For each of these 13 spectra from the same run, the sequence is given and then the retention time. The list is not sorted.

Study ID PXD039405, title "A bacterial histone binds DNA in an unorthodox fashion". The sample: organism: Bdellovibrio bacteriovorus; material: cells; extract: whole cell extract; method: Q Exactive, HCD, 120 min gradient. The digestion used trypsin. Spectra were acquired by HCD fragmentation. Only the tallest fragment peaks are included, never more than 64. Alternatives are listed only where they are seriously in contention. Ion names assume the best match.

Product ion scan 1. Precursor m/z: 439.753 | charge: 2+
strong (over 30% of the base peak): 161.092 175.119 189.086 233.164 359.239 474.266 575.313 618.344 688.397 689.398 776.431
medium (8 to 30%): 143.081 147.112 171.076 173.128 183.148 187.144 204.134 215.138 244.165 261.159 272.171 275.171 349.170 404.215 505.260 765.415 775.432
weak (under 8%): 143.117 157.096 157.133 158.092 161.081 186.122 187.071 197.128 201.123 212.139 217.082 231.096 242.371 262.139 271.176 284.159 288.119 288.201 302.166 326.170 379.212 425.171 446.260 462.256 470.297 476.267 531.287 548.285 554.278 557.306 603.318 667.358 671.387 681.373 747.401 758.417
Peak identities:
  618.344 y6
  233.164 a2
  505.260 y5
  275.171 y3
  765.415 y7
  261.159 b2
  404.215 y4
  147.112 y1
  204.134 y2
  747.401 y7-H2O
  186.122 y2-H2O
Plausible peptides:
1) LFLTEAGK (very high)
Another precursor seems to contribute: TSLTDALR/2 at m/z 438.74, with y1 175.119, b2 189.086, y2 288.201, y3 359.239, y4 474.266, y5 575.313, y6 688.397, y7 775.432
tR = 76.3 min

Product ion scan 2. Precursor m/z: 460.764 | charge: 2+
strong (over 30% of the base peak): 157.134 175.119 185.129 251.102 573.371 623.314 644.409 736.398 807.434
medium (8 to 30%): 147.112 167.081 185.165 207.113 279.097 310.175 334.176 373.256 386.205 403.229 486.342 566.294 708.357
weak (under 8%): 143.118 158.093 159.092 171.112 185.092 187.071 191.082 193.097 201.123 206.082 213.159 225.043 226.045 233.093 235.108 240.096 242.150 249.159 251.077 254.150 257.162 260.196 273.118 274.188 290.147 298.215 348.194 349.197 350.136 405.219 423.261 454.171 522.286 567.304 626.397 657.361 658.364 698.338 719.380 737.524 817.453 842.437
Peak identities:
  623.314 y5
  736.398 y6
  807.434 y7
  157.134 a2
  175.119 y1
  185.129 b2
  566.294 y4
  403.229 y3
  334.176 internal-LGY
  386.205 y3-NH3
  719.380 y6-NH3
  242.150 internal-ALG
  273.118 y2-NH3
  171.112 internal-LG
  158.093 y1-NH3
  290.147 y2
  143.118 internal-LG-CO
  298.215 b3
Plausible peptides:
1) IALGYLDR (very high)
tR = 90.5 min

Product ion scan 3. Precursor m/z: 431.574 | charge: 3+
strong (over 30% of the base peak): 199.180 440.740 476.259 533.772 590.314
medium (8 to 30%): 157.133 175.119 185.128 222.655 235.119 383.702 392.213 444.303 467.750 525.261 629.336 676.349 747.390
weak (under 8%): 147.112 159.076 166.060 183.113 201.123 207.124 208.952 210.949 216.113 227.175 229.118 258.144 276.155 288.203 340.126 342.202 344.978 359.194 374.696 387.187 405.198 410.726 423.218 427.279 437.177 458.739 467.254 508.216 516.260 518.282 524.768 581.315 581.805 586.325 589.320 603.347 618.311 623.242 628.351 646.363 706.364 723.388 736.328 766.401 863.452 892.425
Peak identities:
  476.259 y8++
  533.772 y9++
  440.740 y7++
  199.180 a2
  590.314 y10++
  175.119 y1
  444.303 y3
  392.213 y6++
  629.336 b6-H2O
  222.655 y3++
  235.119 internal-PH
  467.750 y8-NH3++
  383.702 y6-NH3++
  525.261 y9-NH3++
  467.254 y8-H2O++
  227.175 b2
  646.363 y5
  437.177 internal-PHSD
  581.805 y10-NH3++
  229.118 internal-LD
  628.351 y5-H2O
  207.124 internal-PH-CO
  524.768 y9-H2O++
  766.401 y6-NH3
  342.202 b3
  427.279 y3-NH3
  201.123 internal-LD-CO
  863.452 y7-NH3
  706.364 internal-PHSDLR
  340.126 internal-HSD
Plausible peptides:
1) ILDAPHSDLRR (very high)
tR = 47.7 min

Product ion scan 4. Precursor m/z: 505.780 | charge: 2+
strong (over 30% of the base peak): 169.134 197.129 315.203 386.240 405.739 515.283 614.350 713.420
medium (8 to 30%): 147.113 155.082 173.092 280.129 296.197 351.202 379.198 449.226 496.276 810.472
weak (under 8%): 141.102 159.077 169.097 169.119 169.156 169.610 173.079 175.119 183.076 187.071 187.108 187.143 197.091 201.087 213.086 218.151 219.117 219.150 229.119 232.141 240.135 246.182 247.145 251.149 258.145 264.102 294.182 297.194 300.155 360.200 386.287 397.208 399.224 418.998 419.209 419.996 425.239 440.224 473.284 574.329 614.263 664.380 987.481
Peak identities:
  614.350 y6
  169.134 internal-PV-CO
  315.203 y3
  405.739 y8++
  386.240 y4
  713.420 y7
  197.129 internal-PV
  515.283 y5
  173.092 a2
  810.472 y8
  496.276 b5
  280.129 b3-H2O
  147.113 y1
  379.198 b4-H2O
  296.197 internal-PVV
  201.087 b2
  183.076 b2-H2O
  169.097 internal-AP
  425.239 internal-PVVE
  297.194 y3-H2O
  218.151 y2
  300.155 internal-VEA
  397.208 b4
  141.102 internal-AP-CO
  229.119 internal-VE
  240.135 internal-APA
  399.224 internal-VVEA
  258.145 y5++
Plausible peptides:
1) EAPVVEAPAK (very high)
tR = 50.7 min

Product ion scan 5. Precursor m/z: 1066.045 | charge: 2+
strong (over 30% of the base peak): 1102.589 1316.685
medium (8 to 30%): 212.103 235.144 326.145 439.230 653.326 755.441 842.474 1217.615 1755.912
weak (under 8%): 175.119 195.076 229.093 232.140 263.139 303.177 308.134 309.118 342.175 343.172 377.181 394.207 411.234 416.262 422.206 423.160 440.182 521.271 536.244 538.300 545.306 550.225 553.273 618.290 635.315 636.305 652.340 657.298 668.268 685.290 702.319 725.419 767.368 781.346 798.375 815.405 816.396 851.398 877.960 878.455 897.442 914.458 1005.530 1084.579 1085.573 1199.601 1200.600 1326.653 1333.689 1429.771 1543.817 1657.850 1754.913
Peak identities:
  1102.589 y10
  1316.685 y12
  1217.615 y11
  326.145 internal-NPN
  755.441 y7
  439.230 internal-PNNI
  842.474 y8
  653.326 internal-PNNIVD
  235.144 a2
  1755.912 y16 13C
  212.103 internal-NP
  416.262 y4
  1754.913 y16
  377.181 b3
  1429.771 y13
  263.139 b2
  1543.817 y14
  303.177 y3
  685.290 b6-NH3
  798.375 b7-NH3
  815.405 b7
  232.140 y2
  538.300 internal-PNNIV
  878.455 y16++ 13C
  1005.530 y9
  1085.573 y10-NH3
  545.306 y5
  1657.850 y15
  1200.600 y11-NH3
  702.319 b6
  877.960 y16++
  175.119 y1
  342.175 internal-NNI
  1084.579 y10-H2O
  229.093 internal-NN
  1199.601 y11-H2O
  897.442 b8-NH3
Plausible peptides:
1) YVNPNNIVDPYSPLELAGR (very high)
tR = 125.5 min

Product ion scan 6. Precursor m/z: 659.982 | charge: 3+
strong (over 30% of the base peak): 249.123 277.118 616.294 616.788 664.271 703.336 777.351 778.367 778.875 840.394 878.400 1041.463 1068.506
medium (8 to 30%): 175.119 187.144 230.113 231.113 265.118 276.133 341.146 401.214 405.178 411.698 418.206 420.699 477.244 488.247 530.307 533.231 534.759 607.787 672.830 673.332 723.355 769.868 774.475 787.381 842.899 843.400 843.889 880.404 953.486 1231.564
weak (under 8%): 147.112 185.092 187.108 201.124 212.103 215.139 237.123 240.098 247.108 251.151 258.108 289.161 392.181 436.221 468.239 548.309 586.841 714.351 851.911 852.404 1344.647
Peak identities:
  703.336 y7
  840.394 y8
  616.294 y6
  778.875 y14-NH3++
  1068.506 y10
  778.367 y14-H2O++
  1231.564 y11
  175.119 y1
  723.355 y13++
  953.486 y9
  187.144 internal-TL-CO
  420.699 y8++
  276.133 b3
  533.231 b5
  843.400 y15-NH3++
  405.178 b4
  607.787 y11-NH3++
  488.247 y4
  477.244 y9++
  401.214 y3
  787.381 y14++
  230.113 internal-QT
  534.759 y10++
  842.899 y15-H2O++
  672.830 y12++
  411.698 y8-H2O++
  215.139 internal-TL
  392.181 internal-LYD
  258.108 internal-EQ
  185.092 internal-SP
  714.351 y13-H2O++
  212.103 internal-QT-H2O
  251.151 internal-LH
  468.239 y9-H2O++
  1344.647 y12
  851.911 y15++
  240.098 internal-EQ-H2O
Plausible peptides:
1) GAFEQTLYDLHSGASPER (very high)
Another precursor seems to contribute: FEYTLMDENR/2 at m/z 659.29, with b2 277.118, y2 289.161, y3 418.206, y5 664.271, y6 777.351, y7 878.400, y8 1041.463
tR = 96.4 min

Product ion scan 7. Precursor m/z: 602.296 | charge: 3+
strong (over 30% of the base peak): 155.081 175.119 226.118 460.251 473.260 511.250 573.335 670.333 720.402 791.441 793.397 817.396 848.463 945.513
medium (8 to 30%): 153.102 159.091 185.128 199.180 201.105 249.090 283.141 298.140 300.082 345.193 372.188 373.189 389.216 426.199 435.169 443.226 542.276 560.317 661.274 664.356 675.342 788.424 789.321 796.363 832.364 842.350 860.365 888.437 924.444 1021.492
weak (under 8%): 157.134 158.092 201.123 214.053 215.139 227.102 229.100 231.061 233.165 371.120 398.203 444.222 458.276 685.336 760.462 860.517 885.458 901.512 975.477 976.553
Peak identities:
  848.463 y8
  460.251 y4
  945.513 y9
  720.402 y6
  573.335 y5
  175.119 y1
  226.118 internal-GAP
  473.260 y9++
  791.441 y7
  155.081 internal-PG
  249.090 b2
  373.189 internal-PGAF
  860.365 b8
  389.216 y3
  832.364 a8
  298.140 internal-PEA
  796.363 b8-CH4SO
  159.091 imm W
  435.169 b3
  426.199 internal-PEAGA
  185.128 internal-IA
  789.321 b7
  842.350 b8-H2O
  372.188 y3-NH3
  443.226 y4-NH3
  283.141 internal-GAPG
  227.102 internal-PE
  157.134 internal-IA-CO
  158.092 y1-NH3
Plausible peptides:
1) TM(ox)WPEAGAPGAFIAVDR (very high)
tR = 121.2 min

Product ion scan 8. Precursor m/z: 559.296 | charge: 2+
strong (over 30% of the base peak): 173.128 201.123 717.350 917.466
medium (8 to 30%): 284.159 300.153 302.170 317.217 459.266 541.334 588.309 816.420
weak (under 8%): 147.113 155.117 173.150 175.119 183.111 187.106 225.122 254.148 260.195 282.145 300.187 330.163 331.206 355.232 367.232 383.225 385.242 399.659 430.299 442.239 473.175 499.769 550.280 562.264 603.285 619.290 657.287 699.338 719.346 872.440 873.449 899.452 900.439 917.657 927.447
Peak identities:
  173.128 a2
  917.466 y8
  717.350 y6
  201.123 b2
  816.420 y7
  588.309 y5
  284.159 b3-H2O
  459.266 y4
  302.170 b3
  175.119 y1
  331.206 y3
  699.338 y6-H2O
  183.111 b2-H2O
  383.225 b4-H2O
  442.239 y4-NH3
  900.439 y8-NH3
  899.452 y8-H2O
  499.769 y9-H2O++
  330.163 internal-TVE
Plausible peptides:
1) TVTVEEQGVR (very high)
tR = 49.3 min

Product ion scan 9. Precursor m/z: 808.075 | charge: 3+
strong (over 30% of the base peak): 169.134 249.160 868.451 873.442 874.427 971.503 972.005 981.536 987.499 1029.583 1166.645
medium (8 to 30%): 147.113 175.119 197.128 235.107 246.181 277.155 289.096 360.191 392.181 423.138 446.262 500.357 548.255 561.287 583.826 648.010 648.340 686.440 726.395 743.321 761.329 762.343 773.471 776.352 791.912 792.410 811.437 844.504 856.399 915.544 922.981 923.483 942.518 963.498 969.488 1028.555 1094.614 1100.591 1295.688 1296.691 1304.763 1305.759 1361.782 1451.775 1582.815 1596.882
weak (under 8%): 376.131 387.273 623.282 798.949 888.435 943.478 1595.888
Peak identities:
  249.160 a2
  981.536 y9
  868.451 y8
  392.181 b3
  1361.782 y13
  277.155 b2
  246.181 y2
  1305.759 y12 13C
  1304.763 y12
  147.113 y1
  1094.614 y10
  811.437 y7
  446.262 y4
  1596.882 y15 13C
  561.287 y5
  1595.888 y15
  376.131 internal-C(cam)QS
Plausible peptides:
1) YIDFC(cam)QSFGPLILGHLDAEVK (very high)
tR = 133.3 min

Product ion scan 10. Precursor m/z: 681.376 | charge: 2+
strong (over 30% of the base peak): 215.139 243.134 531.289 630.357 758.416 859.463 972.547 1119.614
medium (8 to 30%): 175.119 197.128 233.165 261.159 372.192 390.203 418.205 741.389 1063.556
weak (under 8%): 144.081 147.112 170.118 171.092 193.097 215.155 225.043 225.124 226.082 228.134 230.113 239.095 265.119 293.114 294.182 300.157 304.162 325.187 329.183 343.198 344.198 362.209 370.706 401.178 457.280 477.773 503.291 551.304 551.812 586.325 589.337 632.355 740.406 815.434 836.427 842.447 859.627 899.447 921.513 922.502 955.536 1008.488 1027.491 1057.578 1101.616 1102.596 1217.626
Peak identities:
  859.463 y7
  215.139 a2
  758.416 y6
  1119.614 y9
  972.547 y8
  243.134 b2
  630.357 y5
  531.289 y4
  418.205 y3
  233.165 internal-IF-CO
  390.203 b3
  175.119 y1
  372.192 b3-H2O
  261.159 internal-IF
  741.389 y6-NH3
  230.113 internal-TQ
  225.124 b2-H2O
  401.178 y3-NH3
  586.325 b5-H2O
  362.209 a3
  503.291 b4
  304.162 y2
  329.183 internal-TQV
  551.304 y9-H2O++
  1102.596 y9-NH3
  477.773 y8-H2O++
  325.187 internal-LTQ-H2O
  228.134 internal-QV
  370.706 y6-H2O++
  343.198 internal-LTQ
  740.406 y6-H2O
Plausible peptides:
1) EIFLTQVINER (very high)
tR = 119.7 min

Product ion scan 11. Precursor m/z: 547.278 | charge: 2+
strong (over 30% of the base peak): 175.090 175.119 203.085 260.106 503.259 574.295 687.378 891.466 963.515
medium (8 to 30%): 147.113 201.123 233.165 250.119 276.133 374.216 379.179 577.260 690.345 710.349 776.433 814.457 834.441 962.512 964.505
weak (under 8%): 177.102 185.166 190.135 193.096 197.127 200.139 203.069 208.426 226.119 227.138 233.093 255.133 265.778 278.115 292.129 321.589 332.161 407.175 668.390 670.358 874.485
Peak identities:
  891.466 y8
  687.378 y6
  574.295 y5
  175.090 a2
  260.106 b3
  203.085 b2
  175.119 y1
  503.259 y4
  963.515 y9 13C
  962.512 y9
  379.179 a4
  374.216 y3
  834.441 y7
  276.133 internal-AGF
  407.175 b4
  670.358 y6-NH3
Plausible peptides:
1) MAGFLAEAQR (very high)
tR = 81.9 min

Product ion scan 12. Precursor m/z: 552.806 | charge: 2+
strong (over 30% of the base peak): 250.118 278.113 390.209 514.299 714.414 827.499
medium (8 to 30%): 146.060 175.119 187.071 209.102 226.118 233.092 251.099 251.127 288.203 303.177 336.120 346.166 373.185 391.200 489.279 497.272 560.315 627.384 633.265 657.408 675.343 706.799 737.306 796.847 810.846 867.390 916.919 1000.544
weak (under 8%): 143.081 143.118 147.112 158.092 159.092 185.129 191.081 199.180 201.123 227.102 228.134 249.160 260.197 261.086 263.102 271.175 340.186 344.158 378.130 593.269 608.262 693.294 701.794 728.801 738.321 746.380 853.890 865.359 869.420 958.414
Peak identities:
  714.414 y6
  827.499 y7
  250.118 a2
  514.299 y4
  278.113 b2
  288.203 y2
  175.119 y1
  391.200 b3
  497.272 y4-NH3
  627.384 y5
  373.185 b3-H2O
  158.092 y1-NH3
  227.102 internal-PE
  201.123 internal-IS
  340.186 internal-LPE
  271.175 y2-NH3
  261.086 b2-NH3
Plausible peptides:
1) NYISLPELR (very high)
tR = 108.6 min

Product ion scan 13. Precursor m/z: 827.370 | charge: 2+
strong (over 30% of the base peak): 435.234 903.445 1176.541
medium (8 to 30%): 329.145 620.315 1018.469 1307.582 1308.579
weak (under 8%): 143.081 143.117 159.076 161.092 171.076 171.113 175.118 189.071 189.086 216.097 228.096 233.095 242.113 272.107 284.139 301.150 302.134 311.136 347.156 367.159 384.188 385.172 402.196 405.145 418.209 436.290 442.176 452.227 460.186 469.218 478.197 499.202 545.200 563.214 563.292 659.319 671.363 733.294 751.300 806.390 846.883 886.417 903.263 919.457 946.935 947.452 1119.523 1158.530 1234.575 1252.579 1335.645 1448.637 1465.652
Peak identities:
  903.445 y7
  435.234 y3
  1176.541 y10
  620.315 y5
  1308.579 y11 13C
  1307.582 y11
  329.145 b4-H2O
  1018.469 y8
  189.086 b2
  347.156 b4
  228.096 b3-H2O
  1119.523 y9
  175.118 y1
  1158.530 y10-H2O
  418.209 y3-NH3
  1465.652 y13
  806.390 y6
  460.186 b5-H2O
  886.417 y7-NH3
  405.145 internal-MGTD
  452.227 y7++
  563.292 y4
  171.076 b2-H2O
  161.092 a2
  469.218 internal-PWGQ
  233.095 internal-TM
  1448.637 y13-NH3
  159.076 internal-TG
  189.071 internal-MG
  478.197 b5
  284.139 internal-PW
Plausible peptides:
1) STGTMGTDPWGQPYR (very high)
tR = 90.3 min